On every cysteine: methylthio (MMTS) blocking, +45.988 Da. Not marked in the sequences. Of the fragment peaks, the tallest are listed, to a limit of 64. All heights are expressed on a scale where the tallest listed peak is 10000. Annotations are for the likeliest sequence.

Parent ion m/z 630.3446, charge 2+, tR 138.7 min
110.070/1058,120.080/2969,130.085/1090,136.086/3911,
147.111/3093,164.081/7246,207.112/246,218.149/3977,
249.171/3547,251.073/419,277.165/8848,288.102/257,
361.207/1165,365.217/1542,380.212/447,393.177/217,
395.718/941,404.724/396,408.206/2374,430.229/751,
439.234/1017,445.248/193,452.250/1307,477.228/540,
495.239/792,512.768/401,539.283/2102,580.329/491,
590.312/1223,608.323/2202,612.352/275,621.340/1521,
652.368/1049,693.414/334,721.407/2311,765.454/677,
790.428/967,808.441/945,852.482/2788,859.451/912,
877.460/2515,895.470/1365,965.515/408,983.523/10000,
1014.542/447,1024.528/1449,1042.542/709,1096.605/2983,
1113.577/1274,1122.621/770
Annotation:
147.111 → y1 +K
218.149 → y2 +A
365.217 → y3 +F
452.250 → y4 +S
539.283 → y5 +S
652.368 → y6 +I
765.454 → y7 +L
852.482 → y8 +S
983.523 → y9 +M
1096.605 → y10 +L
164.081 → b1 +(+26.02)-H
277.165 → b2 +L
408.206 → b3 +M
495.239 → b4 +S
608.323 → b5 +L
721.407 → b6 +I
361.207 → b6++
808.441 → b7 +S
404.724 → b7++
895.470 → b8 +S
1042.542 → b9 +F
1113.577 → b10 +A
130.085 → y1-NH3
965.515 → y9-H2O
477.228 → b4-H2O
590.312 → b5-H2O
790.428 → b7-H2O
395.718 → b7-H2O++
877.460 → b8-H2O
439.234 → b8-H2O++
1024.528 → b9-H2O
512.768 → b9-H2O++
136.086 → a1
249.171 → a2
380.212 → a3
580.329 → a5
693.414 → a6
1014.542 → a9
621.340 → prec-H2O++
393.177 → internal SSFA
445.248 → internal LMSL
110.070 → immonium H
120.080 → immonium F
Peptide: (+26.02)-HLMSLISSFAK 70%

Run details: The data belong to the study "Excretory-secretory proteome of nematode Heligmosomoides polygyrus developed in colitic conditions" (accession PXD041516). Material from Heligmosomoides polygyrus bakeri was analysed. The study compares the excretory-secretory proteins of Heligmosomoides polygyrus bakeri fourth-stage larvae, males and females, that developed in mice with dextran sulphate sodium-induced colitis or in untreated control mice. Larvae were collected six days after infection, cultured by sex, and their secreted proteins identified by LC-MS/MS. L4 larvae collected 6 days post infection, cultured in vitro by sex; excretory-secretory proteins trypsin digested; LC-MS/MS on LTQ Orbitrap Elite (HCD); Mascot search against NCBInr Nematoda. Experimental condition: material: excretory-secretory products; time: L4 stage (6 days post infection). The protease here was trypsin. Acquisition instrument: LTQ Orbitrap Elite.